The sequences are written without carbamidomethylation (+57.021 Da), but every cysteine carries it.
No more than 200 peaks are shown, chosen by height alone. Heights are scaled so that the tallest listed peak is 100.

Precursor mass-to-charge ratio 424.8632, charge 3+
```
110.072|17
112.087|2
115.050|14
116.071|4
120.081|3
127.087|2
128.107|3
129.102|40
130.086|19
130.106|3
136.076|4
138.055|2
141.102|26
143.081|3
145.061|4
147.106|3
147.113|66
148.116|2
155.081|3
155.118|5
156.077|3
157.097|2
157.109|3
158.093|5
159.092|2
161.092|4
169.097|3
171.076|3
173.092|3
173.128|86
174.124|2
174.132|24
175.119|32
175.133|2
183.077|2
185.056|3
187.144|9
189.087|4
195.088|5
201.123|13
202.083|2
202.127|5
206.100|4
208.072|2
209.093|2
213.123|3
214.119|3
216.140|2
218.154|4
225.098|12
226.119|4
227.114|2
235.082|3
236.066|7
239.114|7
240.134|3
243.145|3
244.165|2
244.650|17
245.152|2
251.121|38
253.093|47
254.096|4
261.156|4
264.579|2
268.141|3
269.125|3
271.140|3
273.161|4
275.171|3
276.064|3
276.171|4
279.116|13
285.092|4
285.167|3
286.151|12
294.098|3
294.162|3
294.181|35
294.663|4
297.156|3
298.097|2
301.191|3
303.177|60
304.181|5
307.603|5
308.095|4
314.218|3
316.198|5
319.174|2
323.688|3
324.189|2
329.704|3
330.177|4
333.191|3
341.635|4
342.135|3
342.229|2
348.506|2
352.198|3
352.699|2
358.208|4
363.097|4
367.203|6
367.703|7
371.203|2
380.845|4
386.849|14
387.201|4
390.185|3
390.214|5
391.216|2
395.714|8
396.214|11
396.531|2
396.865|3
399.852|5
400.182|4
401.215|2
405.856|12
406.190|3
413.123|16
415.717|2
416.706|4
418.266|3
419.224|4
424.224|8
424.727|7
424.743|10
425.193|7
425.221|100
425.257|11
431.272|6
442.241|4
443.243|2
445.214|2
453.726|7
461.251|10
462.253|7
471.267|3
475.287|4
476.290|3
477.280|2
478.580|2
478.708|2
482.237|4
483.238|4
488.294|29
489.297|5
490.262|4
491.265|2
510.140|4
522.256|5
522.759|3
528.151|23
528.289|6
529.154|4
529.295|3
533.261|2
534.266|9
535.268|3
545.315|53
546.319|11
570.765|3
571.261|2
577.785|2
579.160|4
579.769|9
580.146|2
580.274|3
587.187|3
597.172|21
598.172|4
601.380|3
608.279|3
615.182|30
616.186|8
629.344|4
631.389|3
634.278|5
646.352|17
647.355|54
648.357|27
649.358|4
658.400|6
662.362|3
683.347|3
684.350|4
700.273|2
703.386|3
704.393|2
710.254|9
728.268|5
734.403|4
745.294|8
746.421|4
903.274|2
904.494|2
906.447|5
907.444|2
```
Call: DHCDSLK(gg)QR
P(correct): 99%
Formula: C49H81N19O19S
Error: +0.1 ppm
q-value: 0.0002
Precursor neutral mass: 1271.568 Da
Order not shown by the fragments: D1-H2
Assigned peaks: 110.072 Imm-H; 112.087 Imm-R-NH3; 157.109 y1-H2O+; 158.093 y1-NH3+; 175.119 y1+; 225.098 a2+; 235.082 b2-H2O+; 253.093 b2+; 254.096 b2+ iso1; 264.579 b4++; 273.161 y3++; 285.167 y2-H2O+; 286.151 y2-NH3+; 303.177 y2+; 304.181 y2+ iso1; 308.095 b5++; 329.704 y4++; 363.097 int CDS; 413.123 b3+; 510.140 b4-H2O+; 528.151 b4+; 528.289 y3-NH3+; 529.154 b4+ iso1; 529.295 y3-NH3+ iso1; 545.315 y3+; 546.319 y3+ iso1; 570.765 y8-NH3++; 571.261 y8-NH3++ iso1; 587.187 a5+; 597.172 b5-H2O+; 598.172 b5-H2O+ iso1; 615.182 b5+; 616.186 b5+ iso1; 658.400 y4+; 700.273 a6+; 710.254 b6-H2O+; 728.268 b6+

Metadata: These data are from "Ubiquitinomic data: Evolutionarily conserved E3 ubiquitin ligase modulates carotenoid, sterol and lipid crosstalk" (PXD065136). Species: Phaffia rhodozyma. Proteins were extracted from 12 h cultures in urea buffer, alkylated with iodoacetamide, digested with trypsin and desalted on C18. K-ε-GG peptides were enriched by antibody. Analysis used nanoLC C18 on a Q Exactive HF-X in positive mode, DDA top20 with HCD. Experimental condition: strain: CBS 6938; genotype: wild type; material: cells; time: 12 h culture; extract: K-ε-GG ubiquitin remnant peptide enrichment. Proteolysis was carried out with trypsin. The mass spectrometer used was Q Exactive HF-X, with HCD as the fragmentation method.